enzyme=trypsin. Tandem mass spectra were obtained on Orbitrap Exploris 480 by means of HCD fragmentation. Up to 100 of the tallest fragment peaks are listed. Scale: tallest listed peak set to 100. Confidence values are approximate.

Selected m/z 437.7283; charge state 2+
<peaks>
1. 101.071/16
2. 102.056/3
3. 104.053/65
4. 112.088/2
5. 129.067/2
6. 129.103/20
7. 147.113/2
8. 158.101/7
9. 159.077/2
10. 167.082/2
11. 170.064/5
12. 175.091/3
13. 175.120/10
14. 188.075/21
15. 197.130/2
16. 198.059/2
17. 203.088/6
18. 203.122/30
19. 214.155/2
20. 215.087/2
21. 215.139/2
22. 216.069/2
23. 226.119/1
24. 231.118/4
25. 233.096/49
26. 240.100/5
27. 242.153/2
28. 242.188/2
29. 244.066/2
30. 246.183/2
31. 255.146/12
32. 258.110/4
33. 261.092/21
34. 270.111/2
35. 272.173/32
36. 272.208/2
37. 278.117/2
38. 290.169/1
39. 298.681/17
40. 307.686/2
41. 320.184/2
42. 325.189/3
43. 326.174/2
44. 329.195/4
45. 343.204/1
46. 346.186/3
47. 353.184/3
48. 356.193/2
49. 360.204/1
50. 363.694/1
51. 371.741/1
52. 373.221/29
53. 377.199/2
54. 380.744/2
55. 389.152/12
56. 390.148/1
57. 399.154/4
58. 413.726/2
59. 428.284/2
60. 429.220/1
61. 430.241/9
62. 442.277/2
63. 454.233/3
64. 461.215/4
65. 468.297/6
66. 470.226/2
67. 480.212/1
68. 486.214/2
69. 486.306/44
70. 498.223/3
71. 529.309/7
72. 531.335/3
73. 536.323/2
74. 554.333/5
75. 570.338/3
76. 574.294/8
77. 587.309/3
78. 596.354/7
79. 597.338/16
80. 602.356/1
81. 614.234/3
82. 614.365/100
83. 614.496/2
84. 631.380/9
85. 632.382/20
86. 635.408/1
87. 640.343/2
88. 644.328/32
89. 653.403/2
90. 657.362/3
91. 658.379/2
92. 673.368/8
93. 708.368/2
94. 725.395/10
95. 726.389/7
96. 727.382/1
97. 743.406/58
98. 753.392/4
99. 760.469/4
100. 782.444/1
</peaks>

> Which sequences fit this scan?
1. MEQLTPR (almost certain, 99%)

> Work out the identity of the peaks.
101.071 imm Q
102.056 imm E
104.053 imm M
112.088 imm R-NH3
175.120 y1
197.130 LT-H2O internal
214.155 QL-CO internal
215.139 LT internal
233.096 a2
240.100 EQ-H2O internal
242.153 QL internal
255.146 y2-NH3
258.110 EQ internal
261.092 b2
272.173 y2
298.681 y5-H2O²⁺
307.686 y5²⁺
356.193 y3-NH3
363.694 y6-NH3²⁺
373.221 y3
389.152 b3
429.220 prec-NH3²⁺
468.297 y4-H2O
486.306 y4
596.354 y5-H2O
597.338 y5-NH3
614.365 y5
725.395 y6-H2O
743.406 y6
Probably co-isolated: KTVPAGVQVSAPR, 3+, precursor 437.26. Ions: y4 430.241, y5 529.309, b6 554.333, b7 653.403